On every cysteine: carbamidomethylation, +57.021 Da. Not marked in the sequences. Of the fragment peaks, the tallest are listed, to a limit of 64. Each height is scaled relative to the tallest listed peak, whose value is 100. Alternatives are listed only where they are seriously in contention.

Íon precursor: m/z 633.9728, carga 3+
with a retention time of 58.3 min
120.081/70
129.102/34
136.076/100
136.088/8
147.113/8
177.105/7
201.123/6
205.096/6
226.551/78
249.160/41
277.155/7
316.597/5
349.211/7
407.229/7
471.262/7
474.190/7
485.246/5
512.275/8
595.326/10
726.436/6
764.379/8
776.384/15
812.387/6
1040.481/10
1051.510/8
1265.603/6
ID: YIDDKDVFQTYYTTK [almost certain]
Theoretical neutral mass: 1898.8938 Da
Error: +1.5 ppm
Intensity explained: 65%
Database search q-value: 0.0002
Neutral mass: 1898.897 Da
Fragment annotation:
120.08 → F immonium
129.10 → y1-H2O+
136.08 → Y immonium
147.11 → y1+
249.16 → a2+
277.16 → b2+
349.21 → y3+
512.28 → y4+
776.38 → y6+
812.39 → y13++
1051.51 → y8+
1265.60 → y10+

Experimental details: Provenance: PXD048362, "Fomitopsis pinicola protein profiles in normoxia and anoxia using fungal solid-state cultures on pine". The sample under study is from Fomitopsis pinicola. Proteins were cut into peptides with trypsin. MS/MS acquired on Orbitrap Exploris 480.